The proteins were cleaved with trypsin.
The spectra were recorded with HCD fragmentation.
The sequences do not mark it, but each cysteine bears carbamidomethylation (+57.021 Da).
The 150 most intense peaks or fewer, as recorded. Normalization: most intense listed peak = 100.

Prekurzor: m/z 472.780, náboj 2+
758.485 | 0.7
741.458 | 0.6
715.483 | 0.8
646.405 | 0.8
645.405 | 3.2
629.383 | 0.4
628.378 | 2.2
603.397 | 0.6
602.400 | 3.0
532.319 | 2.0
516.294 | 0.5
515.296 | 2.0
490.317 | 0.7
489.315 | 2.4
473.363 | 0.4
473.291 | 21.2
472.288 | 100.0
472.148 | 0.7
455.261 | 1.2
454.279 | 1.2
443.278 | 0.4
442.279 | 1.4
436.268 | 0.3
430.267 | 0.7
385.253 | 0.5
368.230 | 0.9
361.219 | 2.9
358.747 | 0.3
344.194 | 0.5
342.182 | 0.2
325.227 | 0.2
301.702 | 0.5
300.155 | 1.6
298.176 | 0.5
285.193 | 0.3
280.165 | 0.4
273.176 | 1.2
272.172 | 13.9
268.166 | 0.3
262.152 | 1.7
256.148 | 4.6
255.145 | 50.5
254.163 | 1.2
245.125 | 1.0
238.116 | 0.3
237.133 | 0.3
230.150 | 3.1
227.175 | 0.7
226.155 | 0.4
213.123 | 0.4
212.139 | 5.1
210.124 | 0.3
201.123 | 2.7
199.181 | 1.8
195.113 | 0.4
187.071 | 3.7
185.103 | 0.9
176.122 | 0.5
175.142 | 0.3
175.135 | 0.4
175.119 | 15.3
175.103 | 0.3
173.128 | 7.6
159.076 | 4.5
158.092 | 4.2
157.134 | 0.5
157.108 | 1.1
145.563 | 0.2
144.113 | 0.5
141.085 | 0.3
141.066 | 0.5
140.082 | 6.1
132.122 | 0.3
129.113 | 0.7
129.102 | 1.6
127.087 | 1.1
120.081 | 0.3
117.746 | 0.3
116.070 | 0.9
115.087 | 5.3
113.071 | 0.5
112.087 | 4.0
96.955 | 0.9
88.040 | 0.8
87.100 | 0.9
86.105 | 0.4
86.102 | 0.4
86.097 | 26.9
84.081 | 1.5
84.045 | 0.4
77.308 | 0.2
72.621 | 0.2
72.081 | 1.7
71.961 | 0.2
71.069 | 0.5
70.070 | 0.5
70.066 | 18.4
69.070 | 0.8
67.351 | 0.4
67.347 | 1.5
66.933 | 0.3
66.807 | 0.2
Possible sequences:
* DAIIK[Carbamyl]VSR 85%
Mods: carbamylation on K5 | Molecular formula: C40H73N13O13 | Calculated monoisotopic mass: 943.5451 Da | Bonds covered: 6 of 7 | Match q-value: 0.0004 | Measured neutral mass: 943.545 Da | Order taken from the database: D1-A2
Annotation: 72.08 -> imm(V) | 86.10 -> imm(L/I) | 87.10 -> imm(L/I)+i | 88.04 -> a1 | 112.09 -> imm(R-17) | 129.11 -> imm(R) | 157.11 -> y1-18 | 158.09 -> y1-17 | 159.08 -> a2 | 175.12 -> y1 | 176.12 -> y1+i | 187.07 -> b2 | 245.13 -> y2-17 | 262.15 -> y2 | 300.16 -> b3 | 344.19 -> y3-17 | 361.22 -> y3 | 515.30 -> y4-17 | 516.29 -> y4-17+i | 532.32 -> y4 | 628.38 -> y5-17 | 629.38 -> y5-17+i | 645.41 -> y5 | 646.41 -> y5+i | 741.46 -> y6-17 | 758.49 -> y6